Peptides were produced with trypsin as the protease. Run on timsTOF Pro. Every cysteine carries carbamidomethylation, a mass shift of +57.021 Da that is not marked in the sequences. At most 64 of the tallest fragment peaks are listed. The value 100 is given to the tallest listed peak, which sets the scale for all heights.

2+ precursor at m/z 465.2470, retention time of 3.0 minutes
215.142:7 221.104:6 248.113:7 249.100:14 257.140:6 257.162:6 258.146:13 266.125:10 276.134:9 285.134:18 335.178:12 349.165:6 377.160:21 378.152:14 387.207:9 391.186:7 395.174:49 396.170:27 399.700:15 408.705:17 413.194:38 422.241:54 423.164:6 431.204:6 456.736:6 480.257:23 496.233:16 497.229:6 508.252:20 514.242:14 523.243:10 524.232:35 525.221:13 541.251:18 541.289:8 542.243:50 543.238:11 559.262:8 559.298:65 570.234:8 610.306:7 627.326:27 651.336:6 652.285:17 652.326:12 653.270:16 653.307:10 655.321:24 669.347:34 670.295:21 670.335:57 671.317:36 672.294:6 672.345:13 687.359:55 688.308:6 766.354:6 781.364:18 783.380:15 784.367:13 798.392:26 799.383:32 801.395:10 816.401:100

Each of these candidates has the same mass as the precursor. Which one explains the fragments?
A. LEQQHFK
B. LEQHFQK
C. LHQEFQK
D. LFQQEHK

Answer: B

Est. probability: 0.99
Fragment annotation:
816.401: y6
559.298: y4
670.335: y5-NH3
687.359: y5
422.241: y3
413.194: internal QHF
799.383: y6-NH3
627.326: a5
798.392: y6-H2O
655.321: b5
480.257: a4
508.252: b4
541.251: internal QHFQ
285.134: internal HF
408.705: y6²⁺
783.380: b6
399.700: y6-H2O²⁺
258.146: y2-NH3
266.125: internal QH
276.134: internal FQ
541.289: y4-H2O
215.142: a2
456.736: precursor-NH3²⁺
257.140: internal HF-CO
257.162: y2-H2O
766.354: b6-NH3